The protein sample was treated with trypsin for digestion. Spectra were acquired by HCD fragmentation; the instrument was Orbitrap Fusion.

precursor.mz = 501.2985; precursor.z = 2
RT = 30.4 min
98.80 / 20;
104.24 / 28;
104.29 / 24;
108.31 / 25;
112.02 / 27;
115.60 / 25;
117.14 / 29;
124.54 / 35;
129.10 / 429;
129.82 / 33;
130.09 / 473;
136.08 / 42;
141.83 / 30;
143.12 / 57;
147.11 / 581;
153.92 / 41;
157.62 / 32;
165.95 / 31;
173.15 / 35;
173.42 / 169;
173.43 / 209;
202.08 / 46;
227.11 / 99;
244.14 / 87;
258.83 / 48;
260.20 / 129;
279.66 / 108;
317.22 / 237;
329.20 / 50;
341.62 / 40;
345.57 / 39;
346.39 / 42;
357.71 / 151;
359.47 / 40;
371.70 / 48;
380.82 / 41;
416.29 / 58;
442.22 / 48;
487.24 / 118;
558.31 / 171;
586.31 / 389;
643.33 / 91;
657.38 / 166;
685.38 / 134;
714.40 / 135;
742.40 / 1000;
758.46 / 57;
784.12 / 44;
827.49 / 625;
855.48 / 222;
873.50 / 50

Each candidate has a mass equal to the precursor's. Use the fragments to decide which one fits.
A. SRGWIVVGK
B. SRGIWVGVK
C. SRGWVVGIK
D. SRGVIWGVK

The answer is SRGWVVGIK, option C. Series b and y, matched ions: 5 for A, 4 for B, 11 for C and 4 for D.

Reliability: confident
Assigned peaks:
y1-H2O: 129.10
y1-NH3: 130.09
y1: 147.11
b2-NH3: 227.11
b2: 244.14
y2: 260.20
y3: 317.22
b7^2: 371.70
y4: 416.29
b4: 487.24
a5: 558.31
b5: 586.31
a6: 657.38
b6: 685.38
a7: 714.40
b7: 742.40
a8: 827.49
b8: 855.48